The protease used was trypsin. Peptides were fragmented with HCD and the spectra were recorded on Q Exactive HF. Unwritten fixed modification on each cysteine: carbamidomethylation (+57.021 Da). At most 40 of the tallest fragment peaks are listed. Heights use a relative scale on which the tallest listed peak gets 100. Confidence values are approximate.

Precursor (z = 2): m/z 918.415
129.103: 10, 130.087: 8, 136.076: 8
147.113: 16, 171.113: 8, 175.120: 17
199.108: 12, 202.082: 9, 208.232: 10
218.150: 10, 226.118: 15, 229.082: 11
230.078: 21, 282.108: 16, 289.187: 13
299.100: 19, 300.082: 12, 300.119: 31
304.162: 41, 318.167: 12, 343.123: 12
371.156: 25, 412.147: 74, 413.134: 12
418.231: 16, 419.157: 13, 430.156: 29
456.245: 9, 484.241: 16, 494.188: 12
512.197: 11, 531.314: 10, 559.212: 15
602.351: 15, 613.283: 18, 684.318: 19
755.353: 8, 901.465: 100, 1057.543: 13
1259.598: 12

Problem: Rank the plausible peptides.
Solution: (+42.01)-ADNSFSDGVPSDALEAAK [99%]

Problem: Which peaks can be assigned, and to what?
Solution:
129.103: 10 y1-H2O, 130.087: 8 y1-NH3, 136.076: 8 n/a
147.113: 16 y1, 171.113: 8 n/a, 175.120: 17 n/a
199.108: 12 n/a, 202.082: 9 internal NS, 208.232: 10 n/a
218.150: 10 y2, 226.118: 15 n/a, 229.082: 11 b2
230.078: 21 internal DN, 282.108: 16 internal PSD-H2O, 289.187: 13 y3
299.100: 19 n/a, 300.082: 12 n/a, 300.119: 31 internal PSD
304.162: 41 n/a, 318.167: 12 n/a, 343.123: 12 b3
371.156: 25 internal PSDA, 412.147: 74 b4-H2O, 413.134: 12 b4-NH3
418.231: 16 y4, 419.157: 13 n/a, 430.156: 29 b4
456.245: 9 n/a, 484.241: 16 internal PSDAL, 494.188: 12 n/a
512.197: 11 n/a, 531.314: 10 y5, 559.212: 15 b5-H2O
602.351: 15 y6, 613.283: 18 internal PSDALE, 684.318: 19 n/a
755.353: 8 n/a, 901.465: 100 y9, 1057.543: 13 y11
1259.598: 12 y13

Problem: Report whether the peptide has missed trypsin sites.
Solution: No missed cleavages.

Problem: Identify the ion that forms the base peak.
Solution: Ion y9 is the peak at m/z 901.465: the last 9 residues (PSDALEAAK), charge 1+.

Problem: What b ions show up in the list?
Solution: b2, b3 and b4.